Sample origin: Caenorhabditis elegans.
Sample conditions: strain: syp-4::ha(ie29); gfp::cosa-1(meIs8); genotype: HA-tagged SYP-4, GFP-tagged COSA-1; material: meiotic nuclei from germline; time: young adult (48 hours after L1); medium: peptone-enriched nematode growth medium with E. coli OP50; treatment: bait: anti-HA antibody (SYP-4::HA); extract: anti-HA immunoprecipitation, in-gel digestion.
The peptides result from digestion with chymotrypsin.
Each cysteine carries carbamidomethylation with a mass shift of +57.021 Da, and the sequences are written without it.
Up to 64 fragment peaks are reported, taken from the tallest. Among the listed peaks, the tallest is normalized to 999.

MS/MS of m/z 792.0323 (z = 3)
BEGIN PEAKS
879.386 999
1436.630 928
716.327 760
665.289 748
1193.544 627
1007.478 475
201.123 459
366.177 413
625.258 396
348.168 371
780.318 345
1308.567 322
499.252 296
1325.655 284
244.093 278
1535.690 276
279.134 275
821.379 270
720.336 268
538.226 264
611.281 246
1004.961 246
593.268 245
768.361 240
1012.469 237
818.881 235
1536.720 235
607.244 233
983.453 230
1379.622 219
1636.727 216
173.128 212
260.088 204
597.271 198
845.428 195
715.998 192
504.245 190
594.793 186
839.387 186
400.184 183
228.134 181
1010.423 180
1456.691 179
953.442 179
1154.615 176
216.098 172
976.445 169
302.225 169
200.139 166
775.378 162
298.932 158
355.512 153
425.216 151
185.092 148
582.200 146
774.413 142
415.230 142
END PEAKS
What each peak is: 879.39 (y7), 1436.63 (y13), 665.29 (y5), 1193.54 (y10), 1007.48 (y8), 201.12 (a2), 366.18 (b3), 625.26 (b6), 348.17 (b3-H2O), 780.32 (y6), 1308.57 (y11), 244.09 (int(GAD)), 1535.69 (y14), 821.38 (b8-H2O), 720.34 (b7-H2O), 538.23 (b5), 1004.96 (y19^2), 768.36 (y14^2), 818.88 (y15^2), 607.24 (b6-H2O), 1379.62 (y12), 1636.73 (y15), 260.09 (int(GDS)), 597.27 (y10^2), 716.00 (y20^3), 504.25 (y8^2), 839.39 (b8), 228.13 (int(VGA)), 976.45 (y18^2)
Assignment: DLHGDSITVGADGEKVDRPDDY (confidence 0.99)
Mods: none | Elemental formula: C99H152N28O40 | Theoretical neutral mass: 2373.0721 Da | Mass error: +1.3 ppm | Protein's organism: Caenorhabditis elegans | Neutral mass: 2373.075 Da | Termini: one end was not made by the enzyme | Order taken from the database: D1-L2, G13-E14, R18-Y22